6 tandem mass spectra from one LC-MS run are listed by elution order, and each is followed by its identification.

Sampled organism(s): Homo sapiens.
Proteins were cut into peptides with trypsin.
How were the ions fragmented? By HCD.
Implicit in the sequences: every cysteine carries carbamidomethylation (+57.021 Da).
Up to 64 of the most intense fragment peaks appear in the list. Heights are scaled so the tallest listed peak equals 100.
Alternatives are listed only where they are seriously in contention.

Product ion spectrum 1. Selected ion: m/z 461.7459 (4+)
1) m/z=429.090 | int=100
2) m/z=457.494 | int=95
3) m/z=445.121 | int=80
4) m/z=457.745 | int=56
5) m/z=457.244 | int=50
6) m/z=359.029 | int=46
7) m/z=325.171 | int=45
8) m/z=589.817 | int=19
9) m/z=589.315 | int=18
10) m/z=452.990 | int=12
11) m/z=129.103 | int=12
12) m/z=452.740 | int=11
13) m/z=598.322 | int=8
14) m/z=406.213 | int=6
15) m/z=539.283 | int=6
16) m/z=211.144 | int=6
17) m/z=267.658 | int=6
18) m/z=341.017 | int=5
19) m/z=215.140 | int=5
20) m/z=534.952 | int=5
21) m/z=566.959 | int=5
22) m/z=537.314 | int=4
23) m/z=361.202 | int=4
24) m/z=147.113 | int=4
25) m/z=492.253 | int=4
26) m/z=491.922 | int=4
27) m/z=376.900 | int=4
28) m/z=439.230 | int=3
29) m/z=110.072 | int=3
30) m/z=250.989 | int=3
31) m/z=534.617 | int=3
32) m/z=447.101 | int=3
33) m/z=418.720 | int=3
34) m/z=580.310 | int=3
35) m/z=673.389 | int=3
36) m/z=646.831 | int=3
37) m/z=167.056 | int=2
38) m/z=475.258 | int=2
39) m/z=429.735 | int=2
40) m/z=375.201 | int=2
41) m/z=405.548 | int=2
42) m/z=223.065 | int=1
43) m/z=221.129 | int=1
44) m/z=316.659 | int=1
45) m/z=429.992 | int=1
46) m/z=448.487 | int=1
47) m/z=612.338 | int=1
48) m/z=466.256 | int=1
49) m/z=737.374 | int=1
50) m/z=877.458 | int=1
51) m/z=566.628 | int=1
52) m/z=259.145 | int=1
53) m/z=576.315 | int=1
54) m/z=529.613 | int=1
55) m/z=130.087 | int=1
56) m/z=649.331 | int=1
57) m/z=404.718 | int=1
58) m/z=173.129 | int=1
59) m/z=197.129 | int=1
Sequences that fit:
* ELKGTTHSLLDDKMQK (confidence 0.99)
Molecular formula: C78H134N22O27S
Monoisotopic mass: 1842.9509 Da
Share of listed intensity explained: 55%
Protein: Regulator of G-protein signaling 1 (RGS1, Q08116)
Annotated peaks:
ion	m/z
immonium H	110.072
y1-H2O	129.103
y1-NH3	130.087
y1	147.113
a2	215.140
y4-NH3 2+	259.145
y4 2+	267.658
y5-NH3 2+	316.659
y5 2+	325.171
b7-H2O 2+	375.201
y10 3+	405.548
y3	406.213
b8-H2O 2+	418.720
y7 2+	439.230
p-H2O 4+	457.244
p-NH3 4+	457.494
p-NH3 4+ iso1	457.745
b9-H2O 2+	475.258
y13 3+	491.922
y13 3+ iso1	492.253
y14 3+	534.617
y14 3+ iso1	534.952
y9 2+	539.283
b15 3+	566.628
b11-H2O 2+	589.315
b11-NH3 2+	589.817
b11 2+	598.322
b6-H2O	612.338
b12-H2O 2+	646.831
y5	649.331
y13 2+	737.374
y7	877.458

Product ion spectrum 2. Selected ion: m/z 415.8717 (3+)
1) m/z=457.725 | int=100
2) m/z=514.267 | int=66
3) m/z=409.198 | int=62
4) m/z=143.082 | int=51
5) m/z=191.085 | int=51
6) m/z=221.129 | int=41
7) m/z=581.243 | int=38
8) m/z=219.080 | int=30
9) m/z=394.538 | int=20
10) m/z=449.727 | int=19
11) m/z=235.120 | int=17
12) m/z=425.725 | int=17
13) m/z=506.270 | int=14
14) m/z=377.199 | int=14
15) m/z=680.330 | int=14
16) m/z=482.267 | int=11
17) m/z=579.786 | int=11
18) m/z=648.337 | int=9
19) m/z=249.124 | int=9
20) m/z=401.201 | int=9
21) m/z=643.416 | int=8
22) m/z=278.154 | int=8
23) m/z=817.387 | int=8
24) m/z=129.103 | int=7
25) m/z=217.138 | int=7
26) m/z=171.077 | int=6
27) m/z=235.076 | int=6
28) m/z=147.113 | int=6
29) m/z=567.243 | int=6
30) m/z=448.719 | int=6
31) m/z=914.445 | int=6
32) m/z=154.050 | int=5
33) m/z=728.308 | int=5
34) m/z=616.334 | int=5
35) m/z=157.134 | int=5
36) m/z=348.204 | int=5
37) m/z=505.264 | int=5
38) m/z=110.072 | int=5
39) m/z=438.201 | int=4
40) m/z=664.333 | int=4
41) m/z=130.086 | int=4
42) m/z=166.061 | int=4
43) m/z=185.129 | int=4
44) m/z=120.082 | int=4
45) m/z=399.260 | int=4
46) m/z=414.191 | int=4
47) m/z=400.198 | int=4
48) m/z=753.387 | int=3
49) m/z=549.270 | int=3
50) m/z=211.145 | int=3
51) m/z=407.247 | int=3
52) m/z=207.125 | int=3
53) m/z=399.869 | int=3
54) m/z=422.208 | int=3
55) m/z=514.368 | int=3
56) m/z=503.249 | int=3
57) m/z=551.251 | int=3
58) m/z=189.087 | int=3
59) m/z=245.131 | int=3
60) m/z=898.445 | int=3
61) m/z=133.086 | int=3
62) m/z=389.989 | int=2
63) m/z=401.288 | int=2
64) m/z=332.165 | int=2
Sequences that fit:
* SMIPHLESGM[Oxidation]K (confidence 0.99)
Molecular formula: C52H88N14O17S2
Monoisotopic mass: 1244.5893 Da
Share of listed intensity explained: 63%
Protein: Regulator of G-protein signaling 1 (RGS1, Q08116)
Annotated peaks:
ion	m/z
immonium H	110.072
y1-H2O	129.103
y1-NH3	130.086
y1	147.113
a2	191.085
internal-PH-CO	207.125
internal-IP	211.145
internal-MI-CO	217.138
b2	219.080
internal-PH	235.120
internal-MI	245.131
b3	332.165
internal-IPH	348.204
y7-CH4SO 2+	377.199
p-CH4SO 3+	394.538
y7 2+	409.198
y8-CH4SO 2+	425.725
y4	438.201
y8-H2O 2+	448.719
y8 2+	457.725
y9-CH4SO 2+	482.267
y5-CH4SO	503.249
y9-H2O 2+	505.264
y9 2+	514.267
y5	567.243
y10 2+	579.786
y6-CH4SO	616.334
y6	680.330
y7-CH4SO	753.387
y7	817.387
y8	914.445

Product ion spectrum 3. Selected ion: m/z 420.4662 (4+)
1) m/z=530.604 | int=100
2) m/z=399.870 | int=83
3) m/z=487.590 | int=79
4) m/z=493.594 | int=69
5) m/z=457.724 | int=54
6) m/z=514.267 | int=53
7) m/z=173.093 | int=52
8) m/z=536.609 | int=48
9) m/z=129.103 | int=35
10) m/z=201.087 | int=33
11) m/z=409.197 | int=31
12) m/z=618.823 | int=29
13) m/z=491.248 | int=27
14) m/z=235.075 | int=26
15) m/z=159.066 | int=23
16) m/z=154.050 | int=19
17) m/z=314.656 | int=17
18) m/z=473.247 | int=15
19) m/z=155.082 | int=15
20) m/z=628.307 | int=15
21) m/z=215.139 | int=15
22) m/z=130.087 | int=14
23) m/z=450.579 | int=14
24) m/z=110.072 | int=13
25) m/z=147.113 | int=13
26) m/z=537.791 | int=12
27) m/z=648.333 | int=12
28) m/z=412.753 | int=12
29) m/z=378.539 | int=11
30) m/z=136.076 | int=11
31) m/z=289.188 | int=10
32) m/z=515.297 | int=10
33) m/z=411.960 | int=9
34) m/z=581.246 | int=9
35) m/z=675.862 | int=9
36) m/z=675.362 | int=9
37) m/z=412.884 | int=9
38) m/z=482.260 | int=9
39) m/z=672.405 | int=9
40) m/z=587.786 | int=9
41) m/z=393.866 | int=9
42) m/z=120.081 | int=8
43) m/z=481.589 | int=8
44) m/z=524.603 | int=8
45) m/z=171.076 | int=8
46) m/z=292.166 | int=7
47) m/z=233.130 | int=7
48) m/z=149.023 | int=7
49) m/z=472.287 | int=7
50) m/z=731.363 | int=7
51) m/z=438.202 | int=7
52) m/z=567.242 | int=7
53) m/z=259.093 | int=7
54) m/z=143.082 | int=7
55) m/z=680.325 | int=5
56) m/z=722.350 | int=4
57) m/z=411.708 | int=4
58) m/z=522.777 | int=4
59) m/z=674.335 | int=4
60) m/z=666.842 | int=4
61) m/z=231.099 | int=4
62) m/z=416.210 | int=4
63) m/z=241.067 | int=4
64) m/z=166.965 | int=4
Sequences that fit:
* AEEIYKAFVHSDAAK (confidence 0.99)
Molecular formula: C76H115N19O24
Monoisotopic mass: 1677.8362 Da
Share of listed intensity explained: 39%
Protein: Regulator of G-protein signaling 1 (RGS1, Q08116)
Annotated peaks:
ion	m/z
immonium H	110.072
immonium F	120.081
y1-H2O	129.103
y1-NH3	130.087
immonium Y	136.076
y1	147.113
a2	173.093
b2	201.087
y3	289.188
y6 2+	314.656
y11 3+	412.884
p-NH3 4+	416.210
y12 3+	450.579
y9 2+	473.247
y5	491.248
y13 3+	493.594
y14 3+	536.609
y11 2+	618.823
y6	628.307
y12 2+	675.362
y12 2+ iso1	675.862
b13-H2O 2+	722.350

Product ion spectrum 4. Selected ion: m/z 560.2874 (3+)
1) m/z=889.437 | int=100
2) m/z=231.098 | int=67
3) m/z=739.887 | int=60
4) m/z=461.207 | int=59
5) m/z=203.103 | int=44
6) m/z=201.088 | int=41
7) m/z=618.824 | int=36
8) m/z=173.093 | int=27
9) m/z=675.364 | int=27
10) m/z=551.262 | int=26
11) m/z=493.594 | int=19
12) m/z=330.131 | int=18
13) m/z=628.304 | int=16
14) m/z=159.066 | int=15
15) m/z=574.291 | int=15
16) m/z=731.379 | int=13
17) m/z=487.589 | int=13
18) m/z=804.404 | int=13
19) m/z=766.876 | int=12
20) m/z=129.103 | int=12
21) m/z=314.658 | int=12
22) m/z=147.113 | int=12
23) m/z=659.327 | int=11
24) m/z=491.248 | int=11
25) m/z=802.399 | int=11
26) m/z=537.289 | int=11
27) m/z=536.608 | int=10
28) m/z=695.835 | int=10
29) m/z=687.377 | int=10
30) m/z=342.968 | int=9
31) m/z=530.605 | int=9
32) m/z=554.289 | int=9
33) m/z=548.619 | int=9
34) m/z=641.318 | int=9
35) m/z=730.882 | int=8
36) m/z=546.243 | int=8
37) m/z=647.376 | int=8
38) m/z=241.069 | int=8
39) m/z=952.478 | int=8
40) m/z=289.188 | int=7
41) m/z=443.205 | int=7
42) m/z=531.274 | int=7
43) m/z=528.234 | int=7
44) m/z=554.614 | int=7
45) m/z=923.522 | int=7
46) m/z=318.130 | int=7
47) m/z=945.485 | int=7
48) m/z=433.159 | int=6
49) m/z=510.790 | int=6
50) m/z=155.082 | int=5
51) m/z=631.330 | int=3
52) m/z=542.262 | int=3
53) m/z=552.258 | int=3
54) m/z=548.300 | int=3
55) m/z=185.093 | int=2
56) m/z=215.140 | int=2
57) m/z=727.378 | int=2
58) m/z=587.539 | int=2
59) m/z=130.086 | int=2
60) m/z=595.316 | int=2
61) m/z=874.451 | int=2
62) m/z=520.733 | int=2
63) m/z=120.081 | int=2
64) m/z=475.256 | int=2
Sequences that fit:
* AEEIYKAFVHSDAAK (confidence 0.99)
Molecular formula: C76H115N19O24
Monoisotopic mass: 1677.8362 Da
Share of listed intensity explained: 45%
Protein: Regulator of G-protein signaling 1 (RGS1, Q08116)
Annotated peaks:
ion	m/z
immonium F	120.081
y1-H2O	129.103
y1-NH3	130.086
y1	147.113
a2	173.093
b2	201.088
y3	289.188
y6 2+	314.658
b3	330.131
y5	491.248
y13 3+	493.594
y14 3+	536.608
y10 2+	537.289
p-H2O 3+	554.289
p-NH3 3+	554.614
y11 2+	618.824
y6	628.304
y12 2+	675.364
b12 2+	695.835
y7	727.378
y13-H2O 2+	730.882
y13-NH3 2+	731.379
y13 2+	739.887
b14 2+	766.876
y14 2+	804.404
y8	874.451
y9	945.485
b8	952.478

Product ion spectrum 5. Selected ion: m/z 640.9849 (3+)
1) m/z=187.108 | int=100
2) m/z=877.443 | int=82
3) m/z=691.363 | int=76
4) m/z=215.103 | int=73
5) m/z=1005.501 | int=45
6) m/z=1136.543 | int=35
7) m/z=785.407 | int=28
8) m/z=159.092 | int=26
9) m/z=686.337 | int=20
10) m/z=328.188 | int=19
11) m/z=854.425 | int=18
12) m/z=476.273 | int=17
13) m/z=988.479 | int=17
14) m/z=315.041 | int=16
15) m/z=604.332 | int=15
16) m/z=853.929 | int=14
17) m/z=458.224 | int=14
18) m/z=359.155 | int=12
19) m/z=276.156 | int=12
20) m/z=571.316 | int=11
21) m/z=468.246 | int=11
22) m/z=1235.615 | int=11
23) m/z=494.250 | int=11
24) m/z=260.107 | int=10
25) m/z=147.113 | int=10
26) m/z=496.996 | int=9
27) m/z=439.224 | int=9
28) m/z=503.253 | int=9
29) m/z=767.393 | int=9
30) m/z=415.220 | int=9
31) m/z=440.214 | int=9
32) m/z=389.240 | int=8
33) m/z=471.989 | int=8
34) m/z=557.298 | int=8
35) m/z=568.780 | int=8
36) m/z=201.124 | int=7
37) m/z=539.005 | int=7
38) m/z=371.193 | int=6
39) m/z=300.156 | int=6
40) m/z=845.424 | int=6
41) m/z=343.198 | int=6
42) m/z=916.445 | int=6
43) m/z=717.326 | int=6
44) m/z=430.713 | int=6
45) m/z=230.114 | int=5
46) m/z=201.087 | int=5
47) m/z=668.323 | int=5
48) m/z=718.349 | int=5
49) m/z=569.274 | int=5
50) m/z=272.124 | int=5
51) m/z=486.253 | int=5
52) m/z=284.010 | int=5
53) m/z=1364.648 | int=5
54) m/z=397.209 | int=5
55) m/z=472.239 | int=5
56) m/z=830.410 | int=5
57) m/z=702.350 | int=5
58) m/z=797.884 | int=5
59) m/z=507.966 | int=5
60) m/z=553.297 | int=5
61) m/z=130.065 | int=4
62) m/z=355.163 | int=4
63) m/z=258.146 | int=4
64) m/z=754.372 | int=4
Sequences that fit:
* DVLSAAEVMQWSQSLEK (confidence 0.99)
Molecular formula: C83H133N21O29S
Monoisotopic mass: 1919.9299 Da
Share of listed intensity explained: 87%
Protein: Regulator of G-protein signaling 1 (RGS1, Q08116)
Annotated peaks:
ion	m/z
y1	147.113
immonium W	159.092
a2	187.108
internal-AE	201.087
internal-LS	201.124
b2	215.103
internal-SAA	230.114
y2-H2O	258.146
internal-MQ	260.107
internal-AAE	272.124
y2	276.156
internal-AEV	300.156
b3	328.188
internal-LSAA	343.198
internal-SAAE	359.155
internal-AAEV	371.193
y3	389.240
b4-H2O	397.209
b4	415.220
y7-NH3 2+	430.713
y7 2+	439.224
internal-QSLE	458.224
b5-H2O	468.246
y4	476.273
b5	486.253
y8-H2O 2+	494.250
y8 2+	503.253
b6	557.298
y9 2+	568.780
y5	604.332
b7-H2O	668.323
b7	686.337
y6	691.363
y12 2+	718.349
b8-H2O	767.393
b8	785.407
y15 2+	853.929
y15 2+ iso1	854.425
y7	877.443
b9	916.445
y8-NH3	988.479
y8	1005.501
y9	1136.543
y10	1235.615
y11	1364.648

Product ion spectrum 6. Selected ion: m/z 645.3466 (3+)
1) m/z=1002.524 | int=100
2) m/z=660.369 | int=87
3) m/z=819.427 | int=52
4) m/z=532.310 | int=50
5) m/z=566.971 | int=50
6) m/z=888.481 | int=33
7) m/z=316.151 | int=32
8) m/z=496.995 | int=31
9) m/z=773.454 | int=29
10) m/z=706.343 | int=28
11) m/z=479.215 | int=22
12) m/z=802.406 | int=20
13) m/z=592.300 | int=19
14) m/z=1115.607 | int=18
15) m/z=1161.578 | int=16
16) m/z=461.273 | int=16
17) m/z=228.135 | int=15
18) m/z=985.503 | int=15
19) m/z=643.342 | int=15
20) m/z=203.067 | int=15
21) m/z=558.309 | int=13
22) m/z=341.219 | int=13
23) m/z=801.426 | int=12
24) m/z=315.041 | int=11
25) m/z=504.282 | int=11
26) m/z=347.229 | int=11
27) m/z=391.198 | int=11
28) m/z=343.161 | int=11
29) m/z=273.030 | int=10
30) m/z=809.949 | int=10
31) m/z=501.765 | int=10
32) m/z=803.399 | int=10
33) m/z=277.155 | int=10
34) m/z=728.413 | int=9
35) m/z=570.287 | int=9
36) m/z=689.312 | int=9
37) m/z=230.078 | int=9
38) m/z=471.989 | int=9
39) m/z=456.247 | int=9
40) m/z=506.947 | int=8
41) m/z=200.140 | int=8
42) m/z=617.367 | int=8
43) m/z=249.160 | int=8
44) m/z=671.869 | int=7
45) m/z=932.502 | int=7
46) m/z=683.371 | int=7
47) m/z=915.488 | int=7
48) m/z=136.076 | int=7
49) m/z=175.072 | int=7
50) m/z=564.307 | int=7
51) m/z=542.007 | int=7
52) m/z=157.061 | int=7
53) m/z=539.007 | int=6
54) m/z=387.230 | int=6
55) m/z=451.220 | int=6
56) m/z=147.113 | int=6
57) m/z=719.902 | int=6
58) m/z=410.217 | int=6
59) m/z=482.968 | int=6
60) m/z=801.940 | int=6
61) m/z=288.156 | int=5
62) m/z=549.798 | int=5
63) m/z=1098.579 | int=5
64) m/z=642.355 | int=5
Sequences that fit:
* SDIYLNLLNDLQANSLK (confidence 0.99)
Molecular formula: C85H140N22O29
Monoisotopic mass: 1933.0157 Da
Share of listed intensity explained: 80%
Protein: Regulator of G-protein signaling 1 (RGS1, Q08116)
Annotated peaks:
ion	m/z
immonium Y	136.076
y1	147.113
a2	175.072
internal-LN-CO	200.140
b2	203.067
internal-LN	228.135
internal-ND	230.078
internal-IY-CO	249.160
internal-IY	277.155
a3	288.156
b3	316.151
internal-LNL	341.219
internal-LND	343.161
y3	347.229
y7 2+	387.230
internal-YLN	391.198
a4	451.220
internal-LLND	456.247
y4	461.273
b4	479.215
y9 2+	501.765
internal-IYLN	504.282
y5	532.310
y10-NH3 2+	549.798
y10 2+	558.309
a5	564.307
b5	592.300
y6-H2O	642.355
y6-NH3	643.342
y6	660.369
y12 2+	671.869
b6-NH3	689.312
b6	706.343
y13-NH3 2+	719.902
y13 2+	728.413
y7	773.454
b7-NH3	802.406
y14 2+	809.949
b7	819.427
y8	888.481
b8-NH3	915.488
b8	932.502
y9-NH3	985.503
y9	1002.524
y10-NH3	1098.579
y10	1115.607
b10	1161.578